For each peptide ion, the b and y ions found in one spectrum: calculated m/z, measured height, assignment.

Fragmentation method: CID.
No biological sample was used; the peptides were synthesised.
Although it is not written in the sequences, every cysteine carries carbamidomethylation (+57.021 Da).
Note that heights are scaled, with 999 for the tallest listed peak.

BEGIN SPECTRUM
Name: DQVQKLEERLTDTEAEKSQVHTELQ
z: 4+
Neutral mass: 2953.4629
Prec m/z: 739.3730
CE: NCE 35
244.093,150 = b2
260.160,150 = y2
343.161,100 = b3
471.220,100 = b4
490.251,50 = y4
535.285,50 = y9++
562.616,50 = b14+++
610.302,100 = y16+++
627.310,250 = y5
629.309,50 = b16+++
635.325,200 = y11++
662.336,250 = y17+++
670.862,999 = b11++
672.008,100 = b17+++
699.847,250 = y12++
701.018,250 = b18+++
705.350,849 = y18+++
712.399,150 = b6
726.378,250 = y6
728.376,400 = b12++
750.370,200 = y13++
778.899,150 = b13++
786.059,100 = y20+++
807.884,100 = y14++
822.414,300 = b21+++
828.757,150 = y21+++
841.441,400 = b7
843.421,649 = b14++
854.437,100 = y7
856.096,649 = b22+++
858.408,100 = y15++
871.444,350 = y22+++
878.939,250 = b15++
899.110,899 = b23+++
904.466,599 = y23+++
941.469,300 = y8
943.461,799 = b16++
970.484,50 = b8
1007.508,250 = b17++
1051.024,50 = b18++
END SPECTRUM

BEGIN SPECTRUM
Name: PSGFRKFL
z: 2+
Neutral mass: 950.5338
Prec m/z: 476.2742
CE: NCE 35
185.092,110 = b2
242.114,20 = b3
279.170,140 = y2
337.193,100 = b6++
384.232,160 = y6++
389.182,30 = b4
407.265,50 = y3
410.727,999 = b7++
427.748,649 = y7++
545.283,50 = b5
563.366,50 = y4
673.378,240 = b6
710.435,70 = y5
767.456,470 = y6
820.446,60 = b7
854.488,420 = y7
END SPECTRUM

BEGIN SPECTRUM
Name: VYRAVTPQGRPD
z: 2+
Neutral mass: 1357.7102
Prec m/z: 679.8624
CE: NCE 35
231.098,100 = y2
263.139,30 = b2
385.693,10 = y7++
387.199,10 = y3
419.240,170 = b3
444.220,40 = y4
458.256,10 = b8++
490.277,50 = b4
548.797,110 = y10++
564.817,999 = b10++
572.279,40 = y5
589.346,140 = b5
613.344,210 = b11++
630.328,50 = y11++
669.331,230 = y6
690.393,110 = b6
770.379,230 = y7
869.448,130 = y8
915.505,100 = b8
940.485,340 = y9
972.526,60 = b9
END SPECTRUM

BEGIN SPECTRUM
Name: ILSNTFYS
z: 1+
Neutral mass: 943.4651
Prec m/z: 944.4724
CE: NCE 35
416.182,73 = y3
428.250,49 = b4
529.298,195 = b5
631.272,244 = y5
676.366,950 = b6
718.304,244 = y6
839.430,999 = b7
END SPECTRUM

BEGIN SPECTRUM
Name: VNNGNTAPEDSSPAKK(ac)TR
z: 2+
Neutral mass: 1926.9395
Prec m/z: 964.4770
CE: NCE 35
446.272,70 = y3
574.367,30 = y4
600.274,20 = b6
629.325,40 = y11++
664.844,20 = y12++
671.311,50 = b7
715.368,30 = y13++
742.457,180 = y6
772.389,30 = y14++
800.900,50 = y15++
829.489,50 = y7
857.921,100 = y16++
897.406,20 = b9
914.943,80 = y17++
916.521,529 = y8
1012.433,80 = b10
1031.548,100 = y9
1160.591,30 = y10
1257.643,999 = y11
1328.680,230 = y12
1354.587,10 = b14
1429.728,90 = y13
1482.682,10 = b15
1652.787,10 = b16
1753.835,10 = b17
END SPECTRUM

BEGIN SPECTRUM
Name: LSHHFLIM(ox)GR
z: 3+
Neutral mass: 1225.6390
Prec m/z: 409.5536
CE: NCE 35
169.595,10 = b3++
175.119,80 = y1
190.092,20 = y3++
201.123,140 = b2
232.140,110 = y2
238.124,20 = b4++
246.634,190 = y4++
303.176,110 = y5++
311.658,330 = b5++
338.182,100 = b3
368.200,779 = b6++
376.710,270 = y6++
379.176,609 = y3
424.742,380 = b7++
445.239,360 = y7++
475.241,210 = b4
492.260,999 = y4
498.260,180 = b8++
513.769,959 = y8++
526.771,90 = b9++
557.285,979 = y9++
605.344,220 = y5
622.310,180 = b5
735.394,190 = b6
752.412,150 = y6
889.471,80 = y7
END SPECTRUM

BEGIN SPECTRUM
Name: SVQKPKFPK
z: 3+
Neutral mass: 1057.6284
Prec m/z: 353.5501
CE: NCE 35
187.108,315 = b2
244.166,26 = y2
372.742,105 = y6++
436.771,999 = y7++
486.305,105 = y8++
616.382,105 = y5
END SPECTRUM